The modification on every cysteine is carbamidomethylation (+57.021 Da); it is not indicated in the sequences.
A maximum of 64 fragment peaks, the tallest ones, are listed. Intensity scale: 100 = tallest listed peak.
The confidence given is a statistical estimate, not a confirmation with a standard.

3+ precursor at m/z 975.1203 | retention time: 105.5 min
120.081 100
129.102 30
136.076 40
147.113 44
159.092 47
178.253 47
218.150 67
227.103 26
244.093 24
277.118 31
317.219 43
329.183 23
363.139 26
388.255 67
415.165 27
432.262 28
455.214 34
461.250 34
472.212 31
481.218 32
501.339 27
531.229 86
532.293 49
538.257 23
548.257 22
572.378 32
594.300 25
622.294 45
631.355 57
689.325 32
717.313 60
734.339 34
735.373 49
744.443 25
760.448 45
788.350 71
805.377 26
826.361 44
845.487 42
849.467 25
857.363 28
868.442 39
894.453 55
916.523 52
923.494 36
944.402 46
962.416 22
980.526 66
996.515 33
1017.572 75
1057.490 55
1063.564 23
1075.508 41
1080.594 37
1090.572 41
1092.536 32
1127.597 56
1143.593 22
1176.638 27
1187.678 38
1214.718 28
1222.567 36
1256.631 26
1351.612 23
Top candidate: [Gln->pyro-Glu]-QGHGPAWASSLFEDNAEFGYGM[Oxidation]ALAVAK
Estimated probability: 99%
Molecular formula: C132H187N33O41S; Calculated monoisotopic mass: 2922.3283 Da; Precursor error: +3.7 ppm; Matched intensity: 45%; Backbone bonds with an ion: 17 of 27; Observed mass: 2922.339 Da
Fragment assignments: 147.113 y1 +K, 218.150 y2 +A, 317.219 y3 +V, 388.255 y4 +A, 501.339 y5 +L, 572.378 y6 +A, 996.515 y10, 1143.593 y11 +F, 363.139 b4, 531.229 b6 +PA, 717.313 b7 +W, 788.350 b8 +A, 962.416 b10 +SS, 1075.508 b11 +L, 538.257 b11(2+), 1222.567 b12 +F, 1351.612 b13 +E, 826.361 b16(2+) +DNA, 129.102 y1-H2O, 857.363 b9-H2O, 944.402 b10-H2O, 1057.490 b11-H2O, 277.118 internal FE, 120.081 imm. F, 136.076 imm. Y, 159.092 imm. W

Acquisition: Species sampled: Moorella thermoacetica ATCC 39073. Experimental condition: strain: ATCC 39073. The peptides come from proteins digested with trypsin. Which instrument and fragmentation? Orbitrap Fusion Lumos and HCD.